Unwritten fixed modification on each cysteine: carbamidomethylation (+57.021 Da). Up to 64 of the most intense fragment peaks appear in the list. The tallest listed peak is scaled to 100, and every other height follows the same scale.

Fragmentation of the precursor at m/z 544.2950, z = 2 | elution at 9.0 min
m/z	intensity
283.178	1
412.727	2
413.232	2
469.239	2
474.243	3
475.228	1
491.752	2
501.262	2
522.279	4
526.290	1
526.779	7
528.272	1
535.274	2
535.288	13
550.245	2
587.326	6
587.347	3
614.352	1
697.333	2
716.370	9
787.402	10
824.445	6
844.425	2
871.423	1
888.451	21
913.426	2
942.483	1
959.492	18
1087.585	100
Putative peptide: KATAELQNGR
Confidence in the match: 0.99
Share of listed intensity explained: 82%; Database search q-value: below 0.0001; Protein match: Arginine--tRNA ligase (argS, B8H4W0); Location: 239-248; Protein's organism: Caulobacter vibrioides; Order not fixed by the main ion series: Q7-R10
Ions assigned:
474.243  y4
587.326  y5
716.370  y6
787.402  y7
888.451  y8
959.492  y9
501.262  b5
614.352  b6
871.423  y8-17
283.178  b3-18
535.288  p-18^2
1087.585  p

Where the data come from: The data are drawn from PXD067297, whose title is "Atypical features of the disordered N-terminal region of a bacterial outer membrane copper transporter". Organism(s): Caulobacter vibrioides NA1000. Recorded for this sample: strain: NA1000; medium: PYE. The proteins were cleaved with trypsin. Spectra from timsTOF Pro.